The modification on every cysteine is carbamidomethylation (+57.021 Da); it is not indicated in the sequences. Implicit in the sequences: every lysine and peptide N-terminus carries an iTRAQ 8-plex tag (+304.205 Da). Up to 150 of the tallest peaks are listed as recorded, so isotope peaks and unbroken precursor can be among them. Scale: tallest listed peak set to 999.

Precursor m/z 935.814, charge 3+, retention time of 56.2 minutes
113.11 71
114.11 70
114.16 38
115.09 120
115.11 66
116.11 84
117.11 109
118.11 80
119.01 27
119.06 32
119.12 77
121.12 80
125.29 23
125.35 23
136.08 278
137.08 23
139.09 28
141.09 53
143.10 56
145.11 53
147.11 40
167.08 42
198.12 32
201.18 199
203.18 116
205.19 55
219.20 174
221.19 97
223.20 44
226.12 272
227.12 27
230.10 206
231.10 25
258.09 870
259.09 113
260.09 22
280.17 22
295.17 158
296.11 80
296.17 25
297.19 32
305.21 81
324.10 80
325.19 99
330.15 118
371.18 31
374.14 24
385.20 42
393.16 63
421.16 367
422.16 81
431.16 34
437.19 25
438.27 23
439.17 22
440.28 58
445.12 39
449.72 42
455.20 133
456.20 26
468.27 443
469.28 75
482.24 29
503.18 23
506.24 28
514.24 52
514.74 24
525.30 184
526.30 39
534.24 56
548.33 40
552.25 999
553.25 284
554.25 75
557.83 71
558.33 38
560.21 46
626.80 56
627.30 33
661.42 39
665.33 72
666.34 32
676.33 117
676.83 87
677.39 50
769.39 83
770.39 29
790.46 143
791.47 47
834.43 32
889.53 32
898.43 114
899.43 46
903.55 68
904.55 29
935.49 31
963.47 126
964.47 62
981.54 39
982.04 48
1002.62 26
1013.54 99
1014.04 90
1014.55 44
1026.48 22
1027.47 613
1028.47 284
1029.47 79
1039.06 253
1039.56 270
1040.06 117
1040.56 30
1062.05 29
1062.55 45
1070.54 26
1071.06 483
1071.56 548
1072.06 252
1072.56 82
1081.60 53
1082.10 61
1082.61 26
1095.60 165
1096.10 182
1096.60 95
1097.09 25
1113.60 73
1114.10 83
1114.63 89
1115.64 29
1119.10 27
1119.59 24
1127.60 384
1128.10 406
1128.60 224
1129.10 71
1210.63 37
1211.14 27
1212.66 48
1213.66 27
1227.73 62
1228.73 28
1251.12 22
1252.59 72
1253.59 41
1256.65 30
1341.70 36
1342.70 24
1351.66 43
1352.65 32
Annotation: 295.17 y2 +YL, 455.20 y3 +C, 552.25 y4 +P, 665.33 y5 +L, 1212.66 y7 +KD, 1341.70 y8 +E, 468.27 b1 +Y, 525.30 b2 +G, 769.39 b4 +PM[Oxidation], 898.43 b5 +E, 1027.47 b6 +E, 1252.59 b8 +PQ, 1351.66 b9 +V, 1013.54 b12(2+) +IEK, 1071.06 b13(2+) +D, 1127.60 b14(2+) +L, 437.19 y3-H2O, 534.24 y4-H2O, 834.43 b5-CH4SO, 963.47 b6-CH4SO, 1062.05 b13-H2O(2+), 1062.55 b13-NH3(2+), 440.28 a1, 198.12 internal PQ-CO, 226.12 internal PQ, 230.10 internal PC-CO, 231.10 internal EE-CO, 258.09 internal PC, 259.09 internal EE, 296.11 internal CY-CO, 324.10 internal CY, 325.19 internal PQV, 371.18 internal LPC, 374.14 internal PM[Oxidation]E, 421.16 internal PCY, 431.16 internal GPM[Oxidation]E, 438.27 internal PQVI, 503.18 internal PM[Oxidation]EE, 548.33 internal KD, 661.42 internal KDL, 790.46 internal IEKD, 136.08 Imm-Y, 305.21 tag ion, 113.11 reporter ion, 114.11 reporter ion, 115.11 reporter ion, 116.11 reporter ion, 117.11 reporter ion, 118.11 reporter ion, 119.12 reporter ion, 121.12 reporter ion, 137.08 Imm-Y iso1, 227.12 internal PQ iso1, 296.17 y2 iso1, 422.16 internal PCY iso1, 456.20 y3 iso1, 469.28 b1 iso1, 526.30 b2 iso1, 553.25 y4 iso1, 554.25 y4 iso2, 666.34 y5 iso1, 770.39 b4 iso1, 791.47 internal IEKD iso1, 899.43 b5 iso1, 964.47 b6-CH4SO iso1, 1014.04 b12(2+) iso1, 1014.55 b12(2+) iso2, 1028.47 b6 iso1, 1029.47 b6 iso2, 1071.56 b13(2+) iso1, 1072.06 b13(2+) iso2, 1072.56 b13(2+) iso3, 1128.10 b14(2+) iso1, 1128.60 b14(2+) iso2, 1129.10 b14(2+) iso3, 1213.66 y7 iso1, 1253.59 b8 iso1, 1342.70 y8 iso1, 1352.65 b9 iso1
Sequences that fit:
* YGPM[Oxidation]EEPQVIEKDLPCYL (0.99)
Mods: oxidation on M4
Elemental formula: C112[13C]14H197N27[15N]2O38S2
Bond coverage: 14 of 17
Order not shown by the fragments: P3-M4, P7-Q8, Y17-L18

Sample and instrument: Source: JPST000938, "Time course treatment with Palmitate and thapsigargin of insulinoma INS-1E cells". Source organism: Rattus rattus. The sample: material: INS-1E insulinoma cells; strain: INS-1E. Proteins were cut into peptides with trypsin. Instrument used: LTQ Orbitrap Velos. Fragmentation used: HCD.